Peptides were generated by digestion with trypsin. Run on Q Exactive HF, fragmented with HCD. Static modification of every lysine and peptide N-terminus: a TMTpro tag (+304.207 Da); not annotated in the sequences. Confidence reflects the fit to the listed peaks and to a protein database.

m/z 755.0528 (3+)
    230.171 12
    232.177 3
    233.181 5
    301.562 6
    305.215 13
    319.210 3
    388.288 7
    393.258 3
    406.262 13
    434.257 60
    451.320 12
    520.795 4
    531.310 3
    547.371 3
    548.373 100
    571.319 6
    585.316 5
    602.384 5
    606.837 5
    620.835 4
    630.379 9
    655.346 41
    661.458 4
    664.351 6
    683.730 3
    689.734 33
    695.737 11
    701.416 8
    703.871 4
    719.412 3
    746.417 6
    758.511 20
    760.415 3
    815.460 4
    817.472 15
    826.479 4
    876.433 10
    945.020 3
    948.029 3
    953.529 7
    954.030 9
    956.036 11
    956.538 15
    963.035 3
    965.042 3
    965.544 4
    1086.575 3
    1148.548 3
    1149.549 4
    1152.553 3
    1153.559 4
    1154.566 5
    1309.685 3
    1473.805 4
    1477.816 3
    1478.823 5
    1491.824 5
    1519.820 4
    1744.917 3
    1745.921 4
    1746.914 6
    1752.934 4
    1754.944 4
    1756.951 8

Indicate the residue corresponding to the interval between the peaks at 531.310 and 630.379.
Gap: 99.069 | Match: valine (V) | Residue mass: 99.068

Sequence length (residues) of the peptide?
It has 14 residues.

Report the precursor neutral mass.
The neutral mass is 2262.137 Da, from (m/z − 1.00728) × 3.

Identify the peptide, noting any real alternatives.
1. EPVANS[Phospho]REAS[Phospho]PLPK (99%)

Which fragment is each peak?
cleaved tag	305.215
a1	406.262
b1	434.257
y1	451.320
b7-H3PO4++	520.795
b2	531.310
y2	548.373
b8-H3PO4++	585.316
a3	602.384
b9-H3PO4++	620.835
b3	630.379
y3	661.458
b4	701.416
y4	758.511
b5	815.460

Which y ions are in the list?
y1, y2, y3 and y4.

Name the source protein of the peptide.
Zinc finger protein 532 (Znf532, Q6NXK2), residues 288 to 301 (other genes whose proteins hold it: 1).

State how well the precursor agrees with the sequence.
We calculate m/z 755.0509, so the error is +2.6 ppm.